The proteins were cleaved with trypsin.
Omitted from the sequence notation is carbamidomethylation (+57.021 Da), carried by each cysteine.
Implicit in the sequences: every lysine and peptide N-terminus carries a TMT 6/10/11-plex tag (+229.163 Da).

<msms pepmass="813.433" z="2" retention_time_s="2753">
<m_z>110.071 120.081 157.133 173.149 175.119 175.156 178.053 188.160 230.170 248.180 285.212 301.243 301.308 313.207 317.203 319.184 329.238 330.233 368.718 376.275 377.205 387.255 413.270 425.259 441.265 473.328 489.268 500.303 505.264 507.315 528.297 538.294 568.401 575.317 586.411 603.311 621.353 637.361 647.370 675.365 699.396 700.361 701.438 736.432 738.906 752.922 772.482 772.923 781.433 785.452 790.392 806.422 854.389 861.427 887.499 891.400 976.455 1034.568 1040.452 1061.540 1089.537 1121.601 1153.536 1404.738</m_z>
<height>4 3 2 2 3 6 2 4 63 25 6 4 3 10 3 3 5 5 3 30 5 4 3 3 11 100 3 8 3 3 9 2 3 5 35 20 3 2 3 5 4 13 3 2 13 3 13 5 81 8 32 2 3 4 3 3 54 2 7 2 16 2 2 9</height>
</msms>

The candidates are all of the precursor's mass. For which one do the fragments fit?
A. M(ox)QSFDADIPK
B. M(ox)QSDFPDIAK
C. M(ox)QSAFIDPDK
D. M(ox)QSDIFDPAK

Final answer: A, M(ox)QSFDADIPK. Count of matched b and y ions: 13 for A, 7 for B, 5 for C and 5 for D.

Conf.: firm
Ion assignments: 376.275 = y1, 473.328 = y2, 586.411 = y3, 701.438 = y4, 772.482 = y5, 887.499 = y6, 1034.568 = y7, 1121.601 = y8, 377.205 = b1, 505.264 = b2, 854.389 = b5, 1040.452 = b7, 1153.536 = b8, 568.401 = y3-H2O, 441.265 = b2-CH4SO, 528.297 = b3-CH4SO, 675.365 = b4-CH4SO, 790.392 = b5-CH4SO, 861.427 = b6-CH4SO, 976.455 = b7-CH4SO, 1089.537 = b8-CH4SO, 781.433 = prec-CH4SO 2+, 120.081 = F immonium, 230.170 = tag ion